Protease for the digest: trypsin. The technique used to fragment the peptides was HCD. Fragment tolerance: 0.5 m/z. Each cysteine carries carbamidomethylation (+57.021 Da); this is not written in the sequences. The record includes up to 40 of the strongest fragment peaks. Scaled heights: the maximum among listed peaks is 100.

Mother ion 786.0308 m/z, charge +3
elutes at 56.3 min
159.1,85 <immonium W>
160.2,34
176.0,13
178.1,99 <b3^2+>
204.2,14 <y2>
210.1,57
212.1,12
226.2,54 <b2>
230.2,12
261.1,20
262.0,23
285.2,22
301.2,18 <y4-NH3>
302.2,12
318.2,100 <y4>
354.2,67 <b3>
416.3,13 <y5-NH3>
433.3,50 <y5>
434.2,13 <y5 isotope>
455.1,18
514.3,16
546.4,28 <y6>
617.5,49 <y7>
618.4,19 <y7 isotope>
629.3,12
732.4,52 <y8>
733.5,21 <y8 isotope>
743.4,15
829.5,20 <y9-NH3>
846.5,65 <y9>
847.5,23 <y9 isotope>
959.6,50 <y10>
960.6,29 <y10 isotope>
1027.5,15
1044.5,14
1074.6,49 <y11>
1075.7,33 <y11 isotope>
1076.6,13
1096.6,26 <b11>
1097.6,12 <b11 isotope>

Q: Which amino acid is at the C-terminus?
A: That is lysine (K).

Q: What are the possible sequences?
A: PKQPGTSGNDNWDLNDALDGGGK
Assignment confidence: very strong, 99%
Alternatives: none close

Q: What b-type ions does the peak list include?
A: b2, b3 and b11.

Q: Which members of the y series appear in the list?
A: y2, y4, y5, y6, y7, y8, y9, y10 and y11.

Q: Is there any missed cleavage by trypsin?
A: 1 left uncut: after K2.

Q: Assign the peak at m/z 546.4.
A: The signal at m/z 546.4 corresponds to y6, namely the last 6 residues (LDGGGK), charge 1+.